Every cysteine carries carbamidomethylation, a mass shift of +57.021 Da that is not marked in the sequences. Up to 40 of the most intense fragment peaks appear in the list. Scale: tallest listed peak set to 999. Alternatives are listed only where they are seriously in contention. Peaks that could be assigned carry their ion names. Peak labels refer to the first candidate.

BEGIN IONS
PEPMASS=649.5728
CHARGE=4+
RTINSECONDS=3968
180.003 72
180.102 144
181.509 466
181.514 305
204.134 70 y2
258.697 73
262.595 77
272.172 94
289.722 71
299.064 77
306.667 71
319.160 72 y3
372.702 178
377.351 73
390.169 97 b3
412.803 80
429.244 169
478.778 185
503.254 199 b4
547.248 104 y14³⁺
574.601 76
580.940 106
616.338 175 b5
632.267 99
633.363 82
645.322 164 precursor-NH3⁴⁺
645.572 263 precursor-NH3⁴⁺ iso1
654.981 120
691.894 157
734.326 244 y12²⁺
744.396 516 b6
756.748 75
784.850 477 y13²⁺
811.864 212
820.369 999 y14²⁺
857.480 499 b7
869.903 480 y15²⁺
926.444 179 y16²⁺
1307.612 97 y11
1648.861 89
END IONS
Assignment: LM(ox)ELLQLVATCLEQICHHADGK
Confidence in the match: 0.99
Monoisotopic mass: 2594.2655 Da; Precursor error: -1.3 ppm; Explained intensity: 60%; Backbone bonds with an ion: 11 of 21; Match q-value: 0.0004; Source protein: Radial spike protein 8 (RSP8, Q27YU6); Position in protein: 234-255; Order not shown by the fragments: L1-E3, L12-A19, G21-K22

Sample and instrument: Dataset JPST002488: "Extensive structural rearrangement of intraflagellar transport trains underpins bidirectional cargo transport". The origin of the sample is Chlamydomonas reinhardtii. The sample: strain: CC-4422 (dhc1b-3, mt+); genotype: dhc1b-3 temperature-sensitive dynein-2 heavy chain mutant; material: cilia; treatment: 34 °C for 10 hours, in situ DSSO cross-linking; medium: Tris-acetate-phosphate (TAP); extract: DSSO cross-linked peptides, size exclusion chromatography fraction; fraction: SEC A4. The protease used was trypsin. Recorded on Orbitrap Eclipse.